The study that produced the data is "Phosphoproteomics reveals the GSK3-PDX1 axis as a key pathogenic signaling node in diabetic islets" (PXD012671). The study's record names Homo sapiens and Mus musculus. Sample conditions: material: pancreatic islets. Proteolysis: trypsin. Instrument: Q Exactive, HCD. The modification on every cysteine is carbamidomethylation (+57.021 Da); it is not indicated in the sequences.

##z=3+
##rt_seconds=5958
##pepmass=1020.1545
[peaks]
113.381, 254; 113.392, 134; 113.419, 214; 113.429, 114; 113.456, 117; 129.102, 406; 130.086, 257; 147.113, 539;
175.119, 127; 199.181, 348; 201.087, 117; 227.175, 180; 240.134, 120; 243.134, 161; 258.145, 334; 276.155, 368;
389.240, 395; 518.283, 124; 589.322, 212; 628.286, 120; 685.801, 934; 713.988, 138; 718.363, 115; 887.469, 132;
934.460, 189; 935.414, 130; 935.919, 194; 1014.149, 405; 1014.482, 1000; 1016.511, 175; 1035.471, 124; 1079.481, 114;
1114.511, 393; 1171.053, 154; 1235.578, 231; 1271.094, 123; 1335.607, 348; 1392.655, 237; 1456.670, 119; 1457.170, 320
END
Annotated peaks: y1 = 147.113, y2 = 276.155, y3 = 389.240, y4 = 518.283, y5 = 589.322, y6 = 718.363, b11²⁺ = 628.286, b12²⁺ = 685.801, b16²⁺ = 935.414, b18²⁺ = 1035.471, b20²⁺ = 1114.511, b21²⁺ = 1171.053, b22²⁺ = 1235.578, b23²⁺ = 1271.094, b24²⁺ = 1335.607, b26²⁺ = 1456.670, y1-H2O = 129.102, y1-NH3 = 130.086, y2-H2O = 258.145, parent-H2O³⁺ = 1014.149, parent-NH3³⁺ = 1014.482, internal EA = 201.087, internal EL = 243.134, b16²⁺ iso1 = 935.919, b26²⁺ iso1 = 1457.170
ID: EEEGSANRRPEDQELESLSAIEAELEK, probability 0.90
Modified residues: none; Formula: C125H204N36O53; Calculated monoisotopic mass: 3057.4374 Da; Explained intensity: 75%; Backbone bonds with an ion: 11 of 26; Protein match: Chromogranin-A (CHGA, P10645); Species: Homo sapiens; Neutral mass: 3057.442 Da; Stretches of unproven order: E1-E11, Q13-E16, S17-L18, S19-A20